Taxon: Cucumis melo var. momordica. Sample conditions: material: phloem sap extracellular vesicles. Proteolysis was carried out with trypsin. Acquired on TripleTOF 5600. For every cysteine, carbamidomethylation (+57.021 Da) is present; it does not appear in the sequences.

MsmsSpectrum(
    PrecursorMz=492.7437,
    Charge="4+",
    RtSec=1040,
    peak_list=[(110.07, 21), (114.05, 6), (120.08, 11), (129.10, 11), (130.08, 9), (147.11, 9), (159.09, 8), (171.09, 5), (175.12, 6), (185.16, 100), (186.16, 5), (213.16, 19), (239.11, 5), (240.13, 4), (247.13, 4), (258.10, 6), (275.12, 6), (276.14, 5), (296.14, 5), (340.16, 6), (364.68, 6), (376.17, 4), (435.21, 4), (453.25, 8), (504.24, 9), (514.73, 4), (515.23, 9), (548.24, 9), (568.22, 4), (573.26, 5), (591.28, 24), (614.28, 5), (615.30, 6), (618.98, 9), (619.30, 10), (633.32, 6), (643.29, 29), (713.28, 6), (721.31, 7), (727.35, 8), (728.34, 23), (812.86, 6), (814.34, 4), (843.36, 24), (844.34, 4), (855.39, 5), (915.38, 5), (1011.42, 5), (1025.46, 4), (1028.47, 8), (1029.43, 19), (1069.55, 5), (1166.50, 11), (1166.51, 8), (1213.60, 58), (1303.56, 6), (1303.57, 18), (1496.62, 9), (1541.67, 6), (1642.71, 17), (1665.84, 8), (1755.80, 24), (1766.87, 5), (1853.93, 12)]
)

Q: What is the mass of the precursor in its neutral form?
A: The m/z less the proton mass (1.00728), all multiplied by 4, is 1966.946 Da.

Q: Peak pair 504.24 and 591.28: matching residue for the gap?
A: The gap is 87.04, which matches serine (S), residue mass 87.03.

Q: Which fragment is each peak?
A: y1 147.11; y5 504.24; y6 591.28; y6++ 296.14; y7 728.34; y8 843.36; y9 1029.43; y10 1166.50; y11 1303.56; y13 1541.67; y14 1642.71; y14+++ 548.24; y15 1755.80; b2 213.16; y1-NH3 130.08; y6-H2O 573.26; y9-H2O 1011.42; y14-H2O++ 812.86; a2 185.16; internal TH 239.11; internal TTH 340.16; internal THH 376.17; internal LTTH 453.25; imm H 110.07

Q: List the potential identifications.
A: LVLTTHHHWDHSGGNEK
Confidence: almost certain
Lower-ranked matches: none close

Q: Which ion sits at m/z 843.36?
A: m/z 843.36 is assigned as y8, that is, the last 8 residues (DHSGGNEK), charge 1+.

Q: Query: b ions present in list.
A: b2.

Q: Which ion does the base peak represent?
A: The peak at m/z 185.16 is the ion a2, which here means the first 2 residues (LV), charge 1+, minus CO.

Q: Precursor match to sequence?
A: The theoretical m/z is 492.7422, which gives an error of +3.0 ppm.